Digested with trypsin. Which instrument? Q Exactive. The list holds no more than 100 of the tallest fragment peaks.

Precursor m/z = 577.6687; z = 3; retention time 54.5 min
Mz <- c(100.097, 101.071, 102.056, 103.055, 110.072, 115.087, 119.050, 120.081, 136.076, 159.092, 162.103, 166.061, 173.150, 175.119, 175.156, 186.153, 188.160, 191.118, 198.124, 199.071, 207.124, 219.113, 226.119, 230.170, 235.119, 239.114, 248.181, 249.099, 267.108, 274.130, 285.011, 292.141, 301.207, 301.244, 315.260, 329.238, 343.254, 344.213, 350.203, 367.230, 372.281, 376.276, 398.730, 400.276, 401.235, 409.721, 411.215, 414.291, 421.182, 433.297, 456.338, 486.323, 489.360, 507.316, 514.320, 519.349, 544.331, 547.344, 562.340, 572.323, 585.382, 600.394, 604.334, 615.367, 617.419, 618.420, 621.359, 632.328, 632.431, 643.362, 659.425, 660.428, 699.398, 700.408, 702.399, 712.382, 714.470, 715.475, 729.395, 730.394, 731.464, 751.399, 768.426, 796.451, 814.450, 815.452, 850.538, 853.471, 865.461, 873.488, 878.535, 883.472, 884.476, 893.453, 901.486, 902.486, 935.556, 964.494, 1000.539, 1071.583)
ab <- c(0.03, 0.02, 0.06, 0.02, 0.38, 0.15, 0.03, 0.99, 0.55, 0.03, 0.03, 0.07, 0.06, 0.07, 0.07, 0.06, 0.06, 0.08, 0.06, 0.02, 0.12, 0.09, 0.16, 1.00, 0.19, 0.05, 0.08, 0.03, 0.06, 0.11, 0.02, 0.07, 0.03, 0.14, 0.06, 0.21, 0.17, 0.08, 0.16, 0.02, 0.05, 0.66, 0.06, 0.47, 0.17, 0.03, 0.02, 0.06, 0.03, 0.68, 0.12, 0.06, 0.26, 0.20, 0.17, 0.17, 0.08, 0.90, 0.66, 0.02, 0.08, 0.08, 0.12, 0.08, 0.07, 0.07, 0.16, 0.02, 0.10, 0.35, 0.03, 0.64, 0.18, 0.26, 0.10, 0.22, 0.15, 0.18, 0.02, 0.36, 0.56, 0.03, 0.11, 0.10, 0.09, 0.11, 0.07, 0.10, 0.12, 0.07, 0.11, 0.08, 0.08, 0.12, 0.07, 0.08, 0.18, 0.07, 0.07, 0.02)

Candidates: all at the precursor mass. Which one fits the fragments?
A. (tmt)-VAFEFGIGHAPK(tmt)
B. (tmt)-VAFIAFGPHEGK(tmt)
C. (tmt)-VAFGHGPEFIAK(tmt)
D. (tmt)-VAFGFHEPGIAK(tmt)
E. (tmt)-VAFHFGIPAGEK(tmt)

(B)
Series b and y, matched ions: 4 for A, 17 for B, 4 for C, 6 for D and 5 for E.

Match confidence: firm, 99%
Matched peaks:
y1 376.276
y2 433.297
y3 562.340
y4 699.398
y4++ 350.203
y5 796.451
y5++ 398.730
y6 853.471
y7 1000.539
y8 1071.583
b1 329.238
b2 400.276
b3 547.344
b4 660.428
b5 731.464
b6 878.535
b7 935.556
y3-H2O 544.331
a1 301.244
a2 372.281
a3 519.349
a4 632.431
a6 850.538
int(AF-CO) 191.118
int(PH-CO) 207.124
int(AF) 219.113
int(PH) 235.119
int(HE-CO) 239.114
int(HE-H2O) 249.099
int(HE) 267.108
int(GPH) 292.141
int(GPHE) 421.182
E immonium 102.056
H immonium 110.072
F immonium 120.081
whole tag 230.170
Apparently also in the isolation window: (tmt)-NGLESYAFNMK(tmt) (3+, m/z 577.97): b2 401.235, y2 507.316, b3 514.320, y3 621.359, b4 643.362, b5 730.394, y4 768.426, b6 893.453, b7 964.494